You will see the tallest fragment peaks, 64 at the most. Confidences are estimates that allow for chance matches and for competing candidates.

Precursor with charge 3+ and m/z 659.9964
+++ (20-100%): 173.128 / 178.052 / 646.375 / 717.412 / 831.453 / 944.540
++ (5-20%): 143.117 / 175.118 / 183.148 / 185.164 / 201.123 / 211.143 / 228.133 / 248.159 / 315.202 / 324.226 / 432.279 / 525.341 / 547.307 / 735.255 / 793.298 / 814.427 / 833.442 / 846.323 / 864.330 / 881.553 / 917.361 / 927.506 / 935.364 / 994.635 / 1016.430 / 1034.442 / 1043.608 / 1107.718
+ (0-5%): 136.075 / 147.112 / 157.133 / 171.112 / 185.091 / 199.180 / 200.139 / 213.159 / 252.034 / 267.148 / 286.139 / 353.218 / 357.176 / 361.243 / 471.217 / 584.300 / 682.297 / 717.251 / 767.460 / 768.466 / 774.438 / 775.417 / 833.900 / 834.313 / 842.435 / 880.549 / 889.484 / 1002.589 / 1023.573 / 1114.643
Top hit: SLSC(+57.02)TDEAAVINAVDAITK
Estimated confidence: very high
Mods: carbamidomethylation on C4
Formula: C82H140N22O32S
Monoisotopic mass: 1976.9725 Da
Precursor mass error: -2.6 ppm
Bonds covered: 13 of 18
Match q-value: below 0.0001
Neutral mass: 1976.967 Da
Stretches of unproven order: S1-L2, S3-E7
Ions assigned:
831.453 → y8
173.128 → a2
646.375 → y6
944.540 → y9
717.412 → y7
917.361 → b9-H2O
547.307 → y5
201.123 → b2
228.133 → IN internal
1034.442 → b10
846.323 → b8-H2O
248.159 → y2
432.279 → y4
864.330 → b8
814.427 → y8-NH3
185.164 → VI-CO internal
1016.430 → b10-H2O
927.506 → y9-NH3
1043.608 → y10
143.117 → AV-CO internal
793.298 → b7
147.112 → y1
213.159 → VI internal
1114.643 → y11
361.243 → y3
171.112 → AV internal
200.139 → IN-CO internal
357.176 → AVDA internal
286.139 → AVD internal

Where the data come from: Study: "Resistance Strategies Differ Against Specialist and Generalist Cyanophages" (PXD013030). The sample: organism: Synechococcus; treatment: cyanophage infection. Proteolysis was carried out with trypsin. The measurements used Q Exactive as the mass spectrometer and HCD for fragmentation.